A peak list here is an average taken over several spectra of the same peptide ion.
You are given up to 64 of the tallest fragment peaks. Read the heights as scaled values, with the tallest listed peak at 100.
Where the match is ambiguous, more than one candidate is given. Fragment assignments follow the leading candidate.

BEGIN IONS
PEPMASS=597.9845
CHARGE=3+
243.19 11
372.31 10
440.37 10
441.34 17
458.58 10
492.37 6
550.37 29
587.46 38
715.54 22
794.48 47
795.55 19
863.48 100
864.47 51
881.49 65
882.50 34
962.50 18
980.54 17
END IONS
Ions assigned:
mz,ion
441.34,b8^2
587.46,y5
715.54,y6
794.48,b7
863.48,b8-H2O
864.47,b8-H2O iso1
881.49,b8
882.50,b8 iso1
962.50,b9-H2O
980.54,b9
Peptide call: HLANWGDSVPQVLVEK
Confidence: 0.90
Modified residues: none
Elemental formula: C81H126N22O24
Calculated mass: 1790.9315 Da
Matched intensity: 81%
Cleavages seen: 5 of 15

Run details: Material from Zea mays was analysed. Ions fragmented via HCD. The fragment scans are low resolution (about ±0.5 m/z).